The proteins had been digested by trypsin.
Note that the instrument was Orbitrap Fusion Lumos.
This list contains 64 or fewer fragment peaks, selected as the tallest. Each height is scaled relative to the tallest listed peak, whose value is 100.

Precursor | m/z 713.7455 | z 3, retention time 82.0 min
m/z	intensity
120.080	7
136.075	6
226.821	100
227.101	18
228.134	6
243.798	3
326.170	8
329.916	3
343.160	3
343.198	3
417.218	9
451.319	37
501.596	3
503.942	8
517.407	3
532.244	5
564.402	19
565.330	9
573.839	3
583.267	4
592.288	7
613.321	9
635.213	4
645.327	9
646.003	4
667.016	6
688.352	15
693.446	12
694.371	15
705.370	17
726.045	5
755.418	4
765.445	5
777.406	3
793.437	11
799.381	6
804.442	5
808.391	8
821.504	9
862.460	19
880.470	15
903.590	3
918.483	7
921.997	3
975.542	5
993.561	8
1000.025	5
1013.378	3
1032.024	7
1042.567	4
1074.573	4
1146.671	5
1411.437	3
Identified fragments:
136.075	Imm-Y
326.170	internal PEV
451.319	y1
564.402	y2
565.330	b2
573.839	y7^2
583.267	internal PEVQE
693.446	y3
694.371	b3
765.445	a4
793.437	b4
821.504	y4
862.460	b5-H2O
880.470	b5
975.542	b6-H2O
993.561	b6
1146.671	y7
Call: [+304.2071]-PYEVSIPEVQELK[+304.2071] (0.99)
Modifications: a TMTpro tag on the N-terminus and a TMTpro tag on K13
Monoisotopic mass: 2138.2120 Da
Precursor mass error: +1.2 ppm
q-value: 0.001
Source protein: Heat-shock protein HSP33 homologue (Bd1255, Q6MNJ8)
Protein positions: 278-290
Protein's organism: Bdellovibrio bacteriovorus